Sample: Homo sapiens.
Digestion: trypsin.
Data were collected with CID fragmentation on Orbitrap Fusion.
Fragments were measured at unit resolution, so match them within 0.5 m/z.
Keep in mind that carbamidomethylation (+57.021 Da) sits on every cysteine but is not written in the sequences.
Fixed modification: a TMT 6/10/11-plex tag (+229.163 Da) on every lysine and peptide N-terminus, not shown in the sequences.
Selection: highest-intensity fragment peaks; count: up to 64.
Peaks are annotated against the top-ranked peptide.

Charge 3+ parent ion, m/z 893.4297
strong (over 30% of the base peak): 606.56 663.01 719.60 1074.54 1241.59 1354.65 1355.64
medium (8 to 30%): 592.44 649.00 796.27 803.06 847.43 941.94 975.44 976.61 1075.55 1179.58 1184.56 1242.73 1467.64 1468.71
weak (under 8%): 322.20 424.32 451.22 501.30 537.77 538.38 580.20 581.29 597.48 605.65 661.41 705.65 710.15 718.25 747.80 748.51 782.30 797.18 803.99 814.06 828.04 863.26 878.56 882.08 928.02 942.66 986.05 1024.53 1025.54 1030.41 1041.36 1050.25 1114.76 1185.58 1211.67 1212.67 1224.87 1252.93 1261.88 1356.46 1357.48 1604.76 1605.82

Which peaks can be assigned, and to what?
606.56 (b9++), 1354.65 (y11), 663.01 (b10++), 1241.59 (y10), 719.60 (b11++), 1074.54 (b8), 1355.64 (y11 M+1), 1242.73 (y10 M+1), 1075.55 (b8 M+1), 803.06 (y13++), 975.44 (b7), 1467.64 (y12), 1184.56 (y9), 847.43 (b6), 796.27 (y6), 941.94 (b15++), 1468.71 (y12 M+1), 1024.53 (y8), 1114.76 (b18++), 322.20 (y2), 661.41 (b4), 1050.25 (b17++), 797.18 (y6 M+1), 1211.67 (b9), 580.20 (y4), 828.04 (b13++), 718.25 (b5), 1604.76 (y13), 501.30 (b3), 1025.54 (y8 M+1), 1185.58 (y9 M+1), 1212.67 (b9 M+1), 451.22 (y3), 581.29 (y4 M+1)

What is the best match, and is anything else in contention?
SALCGEQVHILGCEVSEEEFR
Confidence: almost certain
Alternative assignments: none in contention

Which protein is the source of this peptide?
Elongator complex protein 5 (ELP5, Q8TE02), residues 33 to 53.

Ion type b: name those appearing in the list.
b3, b4, b5, b6, b7, b8, b9, b10, b11, b13, b15, b17 and b18.